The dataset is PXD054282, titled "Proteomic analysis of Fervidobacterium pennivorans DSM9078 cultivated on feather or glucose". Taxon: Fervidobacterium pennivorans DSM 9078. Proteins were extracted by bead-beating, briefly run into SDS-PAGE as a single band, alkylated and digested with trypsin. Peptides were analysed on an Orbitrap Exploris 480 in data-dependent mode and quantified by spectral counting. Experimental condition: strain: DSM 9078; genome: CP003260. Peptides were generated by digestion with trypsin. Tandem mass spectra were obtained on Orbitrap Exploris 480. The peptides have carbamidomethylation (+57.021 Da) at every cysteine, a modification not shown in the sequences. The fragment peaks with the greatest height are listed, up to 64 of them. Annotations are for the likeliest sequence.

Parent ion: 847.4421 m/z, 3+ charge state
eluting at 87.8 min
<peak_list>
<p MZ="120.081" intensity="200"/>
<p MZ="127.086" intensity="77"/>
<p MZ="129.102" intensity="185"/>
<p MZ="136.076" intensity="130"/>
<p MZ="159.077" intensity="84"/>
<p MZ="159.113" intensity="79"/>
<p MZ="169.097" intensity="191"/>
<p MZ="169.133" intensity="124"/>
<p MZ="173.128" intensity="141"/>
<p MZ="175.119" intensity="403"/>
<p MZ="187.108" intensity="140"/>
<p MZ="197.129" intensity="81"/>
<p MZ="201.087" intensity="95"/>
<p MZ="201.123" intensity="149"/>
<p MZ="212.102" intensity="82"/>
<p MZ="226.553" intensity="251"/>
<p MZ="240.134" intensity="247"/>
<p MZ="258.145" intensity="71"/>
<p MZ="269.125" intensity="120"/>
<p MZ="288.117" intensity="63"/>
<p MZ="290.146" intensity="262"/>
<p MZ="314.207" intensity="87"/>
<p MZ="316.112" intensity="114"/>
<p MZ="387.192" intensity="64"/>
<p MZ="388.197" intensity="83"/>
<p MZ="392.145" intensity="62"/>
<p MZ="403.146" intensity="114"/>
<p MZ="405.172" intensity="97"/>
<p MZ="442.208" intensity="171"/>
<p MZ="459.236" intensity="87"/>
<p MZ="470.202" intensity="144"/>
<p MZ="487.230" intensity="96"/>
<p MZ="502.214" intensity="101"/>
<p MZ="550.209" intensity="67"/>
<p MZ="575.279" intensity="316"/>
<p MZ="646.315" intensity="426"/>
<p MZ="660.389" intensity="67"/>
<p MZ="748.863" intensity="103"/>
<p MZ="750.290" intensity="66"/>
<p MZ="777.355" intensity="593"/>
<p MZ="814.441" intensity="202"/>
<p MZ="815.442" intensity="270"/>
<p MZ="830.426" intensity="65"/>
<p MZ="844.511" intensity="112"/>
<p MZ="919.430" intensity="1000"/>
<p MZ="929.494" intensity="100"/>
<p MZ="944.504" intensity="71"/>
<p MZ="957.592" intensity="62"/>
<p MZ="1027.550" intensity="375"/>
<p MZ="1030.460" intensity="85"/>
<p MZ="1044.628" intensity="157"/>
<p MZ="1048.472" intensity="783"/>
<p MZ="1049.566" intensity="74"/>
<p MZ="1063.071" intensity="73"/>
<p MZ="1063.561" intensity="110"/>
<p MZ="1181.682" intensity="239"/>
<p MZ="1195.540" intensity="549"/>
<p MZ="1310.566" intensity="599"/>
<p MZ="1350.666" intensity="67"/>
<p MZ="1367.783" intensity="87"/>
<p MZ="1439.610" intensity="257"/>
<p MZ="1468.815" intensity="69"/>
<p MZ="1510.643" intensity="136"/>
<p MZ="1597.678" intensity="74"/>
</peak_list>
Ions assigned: 120.081 [imm(F)]; 127.086 [a(2)]; 175.119 [y(1)]; 240.134 [int(VSA-H2O)]; 258.145 [int(VSA)]; 269.125 [b(3)]; 459.236 [a(5)]; 470.202 [b(5)-NH3]; 487.230 [b(5)]; 660.389 [y(6)]; 748.863 [b(15) 2+]; 844.511 [y(8)]; 929.494 [y(18) 2+]; 957.592 [y(9)]; 1027.550 [y(20) 2+]; 1044.628 [y(10)]; 1063.071 [y(21) 2+]; 1181.682 [y(11)]; 1367.783 [y(13)]; 1468.815 [y(14)]
Possible peptides:
1) GPNFAPVSACATSVHSIALGAMLIR (0.99)
Modifications: only the fixed ones | Molecular formula: C111H182N32O32S2 | Calculated monoisotopic mass: 2539.3039 Da | Error: +0.2 ppm | Backbone bonds with an ion: 12 of 24 | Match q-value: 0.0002 | Taxon: Fervidobacterium pennivorans | Precursor neutral mass: 2539.304 Da | Residues whose order the peaks leave open: G1-N3, P6-V7, S8-A11, S13-V14, A18-L19, G20-I24